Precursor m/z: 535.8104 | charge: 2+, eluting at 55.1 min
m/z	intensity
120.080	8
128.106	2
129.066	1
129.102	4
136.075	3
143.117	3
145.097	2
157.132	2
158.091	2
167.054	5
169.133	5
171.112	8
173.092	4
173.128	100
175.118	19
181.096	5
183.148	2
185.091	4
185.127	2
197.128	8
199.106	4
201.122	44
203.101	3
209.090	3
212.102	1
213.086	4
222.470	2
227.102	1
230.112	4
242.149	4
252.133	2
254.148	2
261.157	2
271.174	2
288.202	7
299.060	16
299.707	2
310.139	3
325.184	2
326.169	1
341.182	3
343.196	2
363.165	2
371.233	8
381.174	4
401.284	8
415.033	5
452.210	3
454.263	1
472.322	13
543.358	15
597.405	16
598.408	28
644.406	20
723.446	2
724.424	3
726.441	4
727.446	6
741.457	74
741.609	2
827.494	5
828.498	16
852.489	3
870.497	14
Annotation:
m/z 145.10: int TA-CO
m/z 157.13: int AL-CO
m/z 158.09: y1-NH3
m/z 171.11: int PT-CO
m/z 173.09: int TA
m/z 173.13: a2
m/z 175.12: y1
m/z 181.10: int PT-H2O
m/z 185.13: int AL
m/z 199.11: int PT
m/z 201.12: b2
m/z 209.09: int EP-H2O
m/z 227.10: int EP
m/z 271.17: y2-NH3
m/z 288.20: y2
m/z 341.18: int PTAA
m/z 371.23: y7++
m/z 401.28: y3
m/z 454.26: int PTAAL
m/z 472.32: y4
m/z 543.36: y5
m/z 644.41: y6
m/z 723.45: y7-H2O
m/z 741.46: y7
m/z 852.49: y8-H2O
m/z 870.50: y8
Leading candidate: SLEPTAALLR - confident, 99%
Modifications: none
Formula: C47H83N13O15
Precursor mass error: -6.4 ppm
Matched intensity: 66%
Protein match: Protein CIP2A (Cip2a, Q8BWY9)
Protein's organism: Mus musculus
Measured neutral mass: 1069.606 Da
Likely also present: AGLTEPVLIR (2+), giving b2 129.07, b3 242.15, b4 343.20, y5 597.41, y7 827.49

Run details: The biological material was derived from Mus musculus. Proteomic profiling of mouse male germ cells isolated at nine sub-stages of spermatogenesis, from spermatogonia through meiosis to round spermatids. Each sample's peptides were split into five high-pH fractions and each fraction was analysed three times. enzyme=trypsin. Mass spectrometer: Q Exactive HF. Fragmentation method: HCD.